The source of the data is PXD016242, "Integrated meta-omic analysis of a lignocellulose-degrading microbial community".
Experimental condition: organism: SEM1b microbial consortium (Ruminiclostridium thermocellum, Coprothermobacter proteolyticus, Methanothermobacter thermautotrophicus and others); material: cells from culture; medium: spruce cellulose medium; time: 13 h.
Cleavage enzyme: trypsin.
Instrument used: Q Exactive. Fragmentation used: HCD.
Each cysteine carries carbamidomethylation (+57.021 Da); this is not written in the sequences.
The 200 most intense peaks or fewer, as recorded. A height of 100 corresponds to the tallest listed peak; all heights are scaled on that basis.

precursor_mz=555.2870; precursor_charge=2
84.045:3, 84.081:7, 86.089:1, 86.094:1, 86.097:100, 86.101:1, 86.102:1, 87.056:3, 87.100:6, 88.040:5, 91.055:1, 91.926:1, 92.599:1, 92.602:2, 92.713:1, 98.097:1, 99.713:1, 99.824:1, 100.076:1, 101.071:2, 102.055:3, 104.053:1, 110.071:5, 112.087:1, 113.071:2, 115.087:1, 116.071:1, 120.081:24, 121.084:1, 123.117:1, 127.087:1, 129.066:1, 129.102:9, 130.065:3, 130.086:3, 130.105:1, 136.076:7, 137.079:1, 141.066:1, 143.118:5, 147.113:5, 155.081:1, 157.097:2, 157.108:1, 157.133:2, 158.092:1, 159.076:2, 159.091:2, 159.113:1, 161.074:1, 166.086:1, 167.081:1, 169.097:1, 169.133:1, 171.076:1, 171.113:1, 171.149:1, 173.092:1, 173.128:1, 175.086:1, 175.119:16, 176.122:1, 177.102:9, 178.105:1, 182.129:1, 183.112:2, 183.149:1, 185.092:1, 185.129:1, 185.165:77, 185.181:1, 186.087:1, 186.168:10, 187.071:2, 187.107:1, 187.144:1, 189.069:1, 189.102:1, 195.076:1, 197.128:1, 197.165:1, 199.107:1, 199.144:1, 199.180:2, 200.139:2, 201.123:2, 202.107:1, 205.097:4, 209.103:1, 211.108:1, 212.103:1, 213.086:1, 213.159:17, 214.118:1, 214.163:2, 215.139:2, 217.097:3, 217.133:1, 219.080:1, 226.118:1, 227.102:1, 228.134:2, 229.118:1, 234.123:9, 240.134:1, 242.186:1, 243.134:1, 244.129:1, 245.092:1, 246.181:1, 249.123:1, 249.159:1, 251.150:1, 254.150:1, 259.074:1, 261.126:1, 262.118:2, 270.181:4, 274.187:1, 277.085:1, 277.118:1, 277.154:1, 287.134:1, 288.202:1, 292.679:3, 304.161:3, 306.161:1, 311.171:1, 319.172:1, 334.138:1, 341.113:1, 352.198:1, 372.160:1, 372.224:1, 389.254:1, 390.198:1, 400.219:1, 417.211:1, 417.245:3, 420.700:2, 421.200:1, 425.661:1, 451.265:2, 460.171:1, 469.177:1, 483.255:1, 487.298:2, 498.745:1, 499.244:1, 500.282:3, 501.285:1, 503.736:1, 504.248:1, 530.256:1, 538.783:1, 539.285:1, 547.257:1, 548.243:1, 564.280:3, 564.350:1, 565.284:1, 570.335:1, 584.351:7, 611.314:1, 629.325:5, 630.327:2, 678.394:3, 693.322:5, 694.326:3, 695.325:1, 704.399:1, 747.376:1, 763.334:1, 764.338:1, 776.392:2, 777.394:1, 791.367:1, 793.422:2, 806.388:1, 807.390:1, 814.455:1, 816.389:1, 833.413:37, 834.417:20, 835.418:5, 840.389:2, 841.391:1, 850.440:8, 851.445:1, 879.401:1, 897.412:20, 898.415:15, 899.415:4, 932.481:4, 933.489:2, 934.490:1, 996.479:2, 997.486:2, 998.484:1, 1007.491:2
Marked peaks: none
Shortlist: no peptide assigned
Measured neutral mass: 1108.559 Da